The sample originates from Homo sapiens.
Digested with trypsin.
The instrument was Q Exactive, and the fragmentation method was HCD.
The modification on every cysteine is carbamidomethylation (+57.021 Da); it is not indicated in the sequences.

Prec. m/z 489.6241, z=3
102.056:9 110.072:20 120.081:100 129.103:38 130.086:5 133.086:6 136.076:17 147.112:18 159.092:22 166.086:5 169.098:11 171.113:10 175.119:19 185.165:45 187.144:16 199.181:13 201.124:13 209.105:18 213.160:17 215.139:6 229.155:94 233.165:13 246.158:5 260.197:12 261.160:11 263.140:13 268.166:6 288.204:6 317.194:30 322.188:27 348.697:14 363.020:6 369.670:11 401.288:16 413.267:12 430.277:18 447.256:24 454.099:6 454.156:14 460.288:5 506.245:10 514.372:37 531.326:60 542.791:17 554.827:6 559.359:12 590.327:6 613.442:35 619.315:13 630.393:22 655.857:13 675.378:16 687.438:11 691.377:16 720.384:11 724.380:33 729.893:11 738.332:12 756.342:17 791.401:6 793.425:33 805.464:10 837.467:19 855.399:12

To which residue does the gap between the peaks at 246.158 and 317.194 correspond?
Subtraction gives 71.036, which matches the residue mass of alanine (A) (71.037).

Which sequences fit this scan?
LLSHCLLVTLAAR [0.99]

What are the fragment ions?
175.119 -> y1, 246.158 -> y2, 317.194 -> y3, 430.277 -> y4, 531.326 -> y5, 630.393 -> y6, 724.380 -> b6, 837.467 -> b7, 199.181 -> a2, 110.072 -> imm. H

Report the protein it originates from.
Hemoglobin subunit zeta (HBZ, P02008), residues 101 to 113.

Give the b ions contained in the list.
b6 and b7.